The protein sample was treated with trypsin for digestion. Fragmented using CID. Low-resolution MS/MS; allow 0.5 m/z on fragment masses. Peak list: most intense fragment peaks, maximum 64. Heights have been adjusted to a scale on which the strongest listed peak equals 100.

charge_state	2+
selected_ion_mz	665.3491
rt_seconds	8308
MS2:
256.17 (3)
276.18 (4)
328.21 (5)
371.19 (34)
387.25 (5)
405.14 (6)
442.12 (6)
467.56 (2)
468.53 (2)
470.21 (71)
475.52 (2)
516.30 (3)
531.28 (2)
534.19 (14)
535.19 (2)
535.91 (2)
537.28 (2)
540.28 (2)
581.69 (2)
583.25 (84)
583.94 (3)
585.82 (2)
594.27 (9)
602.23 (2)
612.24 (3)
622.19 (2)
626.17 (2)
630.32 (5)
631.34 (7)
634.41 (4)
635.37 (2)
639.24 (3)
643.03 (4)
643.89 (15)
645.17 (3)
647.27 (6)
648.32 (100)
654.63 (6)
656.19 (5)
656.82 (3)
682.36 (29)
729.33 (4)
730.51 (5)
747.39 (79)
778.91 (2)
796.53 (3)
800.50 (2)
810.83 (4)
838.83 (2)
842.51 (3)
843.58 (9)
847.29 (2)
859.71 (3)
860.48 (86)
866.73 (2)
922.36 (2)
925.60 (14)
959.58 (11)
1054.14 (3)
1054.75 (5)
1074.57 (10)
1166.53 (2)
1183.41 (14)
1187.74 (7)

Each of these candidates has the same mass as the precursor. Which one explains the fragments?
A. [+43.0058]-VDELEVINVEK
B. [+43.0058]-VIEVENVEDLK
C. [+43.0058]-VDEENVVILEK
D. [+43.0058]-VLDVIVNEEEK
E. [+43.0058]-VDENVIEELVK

D = [+43.0058]-VLDVIVNEEEK. b and y ions matched: 8 for A, 6 for B, 10 for C, 20 for D and 7 for E.

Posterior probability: 90%
Identified fragments:
* 276.18 = y2
* 405.14 = y3
* 534.19 = y4
* 648.32 = y5
* 747.39 = y6
* 860.48 = y7
* 959.58 = y8
* 1074.57 = y9
* 1187.74 = y10
* 594.27 = y10++
* 256.17 = b2
* 371.19 = b3
* 470.21 = b4
* 583.25 = b5
* 682.36 = b6
* 796.53 = b7
* 925.60 = b8
* 1054.75 = b9
* 1183.41 = b10
* 387.25 = y3-H2O
* 516.30 = y4-H2O
* 630.32 = y5-H2O
* 631.34 = y5-NH3
* 729.33 = y6-H2O
* 842.51 = y7-H2O
* 843.58 = y7-NH3
* 1166.53 = b10-NH3
* 535.19 = y4 13C